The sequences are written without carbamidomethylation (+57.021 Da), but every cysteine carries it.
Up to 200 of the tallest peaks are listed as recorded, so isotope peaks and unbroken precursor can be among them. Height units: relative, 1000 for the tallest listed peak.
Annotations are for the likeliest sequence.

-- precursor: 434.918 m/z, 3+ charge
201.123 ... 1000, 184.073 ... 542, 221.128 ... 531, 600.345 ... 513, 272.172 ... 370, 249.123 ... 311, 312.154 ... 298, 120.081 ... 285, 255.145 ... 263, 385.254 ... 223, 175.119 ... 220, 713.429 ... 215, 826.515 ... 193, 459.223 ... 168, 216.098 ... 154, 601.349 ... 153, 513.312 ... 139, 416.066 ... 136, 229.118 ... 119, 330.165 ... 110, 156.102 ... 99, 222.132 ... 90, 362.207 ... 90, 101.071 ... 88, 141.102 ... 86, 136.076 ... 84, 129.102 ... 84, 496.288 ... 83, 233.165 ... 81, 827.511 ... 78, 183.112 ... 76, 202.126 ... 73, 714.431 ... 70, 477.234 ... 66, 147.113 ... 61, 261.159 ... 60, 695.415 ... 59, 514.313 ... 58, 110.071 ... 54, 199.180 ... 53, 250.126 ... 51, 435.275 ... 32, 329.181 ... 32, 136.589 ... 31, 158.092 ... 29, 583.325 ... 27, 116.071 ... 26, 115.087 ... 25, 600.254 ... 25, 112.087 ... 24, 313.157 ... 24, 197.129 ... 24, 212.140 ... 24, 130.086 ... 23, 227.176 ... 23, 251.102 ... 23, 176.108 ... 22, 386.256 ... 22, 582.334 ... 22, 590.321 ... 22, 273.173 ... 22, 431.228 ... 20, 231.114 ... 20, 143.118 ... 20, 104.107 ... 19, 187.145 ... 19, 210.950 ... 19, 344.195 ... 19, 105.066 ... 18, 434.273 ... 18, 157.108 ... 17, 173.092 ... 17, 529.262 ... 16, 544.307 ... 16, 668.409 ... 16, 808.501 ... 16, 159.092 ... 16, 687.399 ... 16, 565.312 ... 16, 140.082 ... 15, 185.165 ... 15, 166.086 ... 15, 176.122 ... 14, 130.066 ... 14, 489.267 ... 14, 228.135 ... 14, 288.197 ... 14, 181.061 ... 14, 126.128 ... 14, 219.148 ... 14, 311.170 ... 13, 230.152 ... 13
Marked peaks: {"101.071": "imm Q", "112.087": "imm R-NH3", "120.081": "imm F", "136.589": "y2++", "157.108": "y1-H2O", "158.092": "y1-NH3", "175.119": "y1", "176.122": "y1 M+1", "199.180": "int(LL-CO)", "201.123": "a2", "202.126": "a2 M+1", "216.098": "int(SQ)", "221.128": "int(TF-CO)", "222.132": "int(TF-CO) M+1", "227.176": "int(LL)", "229.118": "b2", "231.114": "int(TF-H2O)", "233.165": "int(FL-CO)", "249.123": "int(TF)", "250.126": "int(TF) M+1", "255.145": "y2-NH3", "261.159": "int(FL)", "272.172": "y2", "273.173": "y2 M+1", "311.170": "int(LSQ-H2O)", "312.154": "b3-H2O", "313.157": "b3-H2O M+1", "329.181": "int(LSQ)", "330.165": "b3", "344.195": "int(ITF-H2O)", "362.207": "int(ITF)", "385.254": "y3", "386.256": "y3 M+1", "459.223": "b4-H2O", "477.234": "b4", "496.288": "y4-NH3", "513.312": "y4", "514.313": "y4 M+1", "582.334": "y5-H2O", "583.325": "y5-NH3", "590.321": "b5", "600.345": "y5", "601.349": "y5 M+1", "695.415": "y6-H2O", "713.429": "y6", "714.431": "y6 M+1", "808.501": "y7-H2O", "826.515": "y7", "827.511": "y7 M+1"}
Ranking:
  DITFLLSQIPR | near certain, 99%
Mods: none
Chemical formula: C60H99N15O17
Monoisotopic mass: 1301.7343 Da
Matched intensity: 78%
Cleavages seen: 9 of 10
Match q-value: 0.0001
Protein: mRNA 3'-end-processing protein rna-14 (rna-14, Q7S1Y0)
Location: 989-999

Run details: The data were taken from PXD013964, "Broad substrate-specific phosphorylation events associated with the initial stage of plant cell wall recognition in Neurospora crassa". This one is from Neurospora crassa. Experimental condition: strain: FGSC 2489; genotype: wild type; medium: Vogel's salts, pre-grown on 2% sucrose; treatment: glucomannodextrins; dose: 2 mM; time: 2 minute. Digestion of the proteins employed trypsin. Instrument: Q Exactive.